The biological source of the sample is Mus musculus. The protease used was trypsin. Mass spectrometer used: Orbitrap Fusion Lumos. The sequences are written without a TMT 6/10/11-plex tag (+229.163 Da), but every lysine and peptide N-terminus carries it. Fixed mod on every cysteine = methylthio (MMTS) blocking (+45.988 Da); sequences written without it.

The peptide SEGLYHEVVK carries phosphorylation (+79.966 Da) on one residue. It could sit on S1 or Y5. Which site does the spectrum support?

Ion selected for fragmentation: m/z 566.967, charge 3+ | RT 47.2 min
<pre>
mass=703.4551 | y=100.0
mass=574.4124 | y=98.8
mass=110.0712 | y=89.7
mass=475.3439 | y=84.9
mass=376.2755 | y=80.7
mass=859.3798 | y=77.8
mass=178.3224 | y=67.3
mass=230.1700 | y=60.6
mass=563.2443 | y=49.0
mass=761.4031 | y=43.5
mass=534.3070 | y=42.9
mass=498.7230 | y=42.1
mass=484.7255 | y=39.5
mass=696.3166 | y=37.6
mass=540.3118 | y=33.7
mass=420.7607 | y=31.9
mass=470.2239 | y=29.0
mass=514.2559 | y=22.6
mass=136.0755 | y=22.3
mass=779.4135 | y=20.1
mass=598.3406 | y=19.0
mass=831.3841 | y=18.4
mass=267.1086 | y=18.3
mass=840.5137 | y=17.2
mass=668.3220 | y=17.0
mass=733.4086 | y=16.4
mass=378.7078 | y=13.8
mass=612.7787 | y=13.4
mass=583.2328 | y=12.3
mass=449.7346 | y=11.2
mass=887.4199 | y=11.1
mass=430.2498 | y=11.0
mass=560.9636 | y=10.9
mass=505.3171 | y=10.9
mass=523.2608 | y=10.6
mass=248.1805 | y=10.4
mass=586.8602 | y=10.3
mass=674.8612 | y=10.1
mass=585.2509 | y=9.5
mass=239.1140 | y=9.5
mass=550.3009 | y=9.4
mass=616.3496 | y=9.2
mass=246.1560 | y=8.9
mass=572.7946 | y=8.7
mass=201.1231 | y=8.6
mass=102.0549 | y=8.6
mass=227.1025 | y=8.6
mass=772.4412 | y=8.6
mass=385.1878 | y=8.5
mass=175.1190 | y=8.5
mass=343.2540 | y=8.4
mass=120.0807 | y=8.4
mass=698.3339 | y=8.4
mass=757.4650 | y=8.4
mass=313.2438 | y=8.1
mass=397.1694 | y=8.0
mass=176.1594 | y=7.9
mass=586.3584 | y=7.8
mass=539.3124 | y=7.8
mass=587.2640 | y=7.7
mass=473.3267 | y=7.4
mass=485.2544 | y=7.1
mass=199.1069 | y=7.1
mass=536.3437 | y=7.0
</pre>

Putting the modification on S1 matches b1 at 397.1694, b3 at 583.2328 and b4 at 696.3166; putting it on Y5 does not. With the modification at S1, the peptide reads S(+79.97)EGLYHEVVK.

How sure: 0.99
Peaks accounted for:
immonium E: 102.0549
immonium H: 110.0712
immonium Y: 136.0755
intact tag: 230.1700
int HE-CO: 239.1140
int HE: 267.1086
y1: 376.2755
b1: 397.1694
y5++: 420.7607
b6-H3PO4++: 449.7346
y2: 475.3439
b3-H3PO4: 485.2544
b6++: 498.7230
b7-H3PO4++: 514.2559
prec-H3PO4+++: 534.3070
prec-H2O+++: 560.9636
b7++: 563.2443
y3: 574.4124
b3: 583.2328
b4-H3PO4: 598.3406
b8++: 612.7787
a4: 668.3220
b4: 696.3166
y4: 703.4551
b5-H3PO4: 761.4031
a5: 831.3841
y5: 840.5137
b5: 859.3798